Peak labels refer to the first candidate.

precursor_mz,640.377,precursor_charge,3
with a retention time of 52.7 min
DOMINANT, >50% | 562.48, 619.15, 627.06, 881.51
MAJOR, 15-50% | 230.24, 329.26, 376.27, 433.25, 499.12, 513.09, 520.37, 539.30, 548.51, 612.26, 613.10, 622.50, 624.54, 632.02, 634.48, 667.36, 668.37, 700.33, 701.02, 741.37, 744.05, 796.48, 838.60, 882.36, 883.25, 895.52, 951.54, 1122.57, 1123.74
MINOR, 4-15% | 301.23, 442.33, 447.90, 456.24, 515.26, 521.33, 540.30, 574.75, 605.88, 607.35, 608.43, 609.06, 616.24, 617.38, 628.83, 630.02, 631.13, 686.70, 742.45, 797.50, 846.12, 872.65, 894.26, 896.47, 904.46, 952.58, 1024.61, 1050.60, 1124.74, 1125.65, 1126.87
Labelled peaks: y1 +K[TMT6plex] = 376.27, y2 +G = 433.25, y3 +S = 520.37, y4 +F = 667.36, y5 +E = 796.48, y6 +V = 895.52, b7(2+) = 456.24, b8 +I = 1024.61, b8(2+) = 513.09, b9 +V = 1123.74, b9(2+) = 562.48, b10(2+) +E = 627.06, b11(2+) +F = 700.33, b12(2+) +S = 744.05, precursor-18(3+) = 634.48, y3 iso1 = 521.33, y5 iso1 = 797.50, y6 iso1 = 896.47, b9 iso1 = 1124.74
Sequences that fit:
1. [TMT6plex]-GRPSGK[Acetyl]GIVEFSGK[TMT6plex] - near certain, 99%
Modified residues: a TMT 6/10/11-plex tag on the N-terminus, acetylation on K6 and a TMT 6/10/11-plex tag on K14 | Molecular formula: C80[13C]8H145N21[15N]2O24 | Calculated mass: 1918.1042 Da | Share of listed intensity explained: 41% | Bonds covered: 7 of 13 | Source protein: Non-POU domain-containing octamer-binding protein (NONO, Q15233) | Location: 185-198 | Taxon: Homo sapiens | Neutral mass: 1918.109 Da | Residues the ladder does not order: G1-G7

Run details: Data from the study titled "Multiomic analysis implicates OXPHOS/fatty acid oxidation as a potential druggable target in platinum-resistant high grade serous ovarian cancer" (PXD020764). Sample: Homo sapiens. Conditions of this sample: material: cells; health: high grade serous ovarian cancer; extract: acetyl-lysine peptide enrichment (acetylome); multiplexed conditions: cell line pairs (platinum-sensitive and resistant), carboplatin 8 h, 24 h or vehicle, plus bridge channel. Proteolysis was carried out with trypsin. Mass spectrometer: Orbitrap Fusion. Fragmentation method: CID. Fragment masses are of low resolution, good to about 0.5 m/z.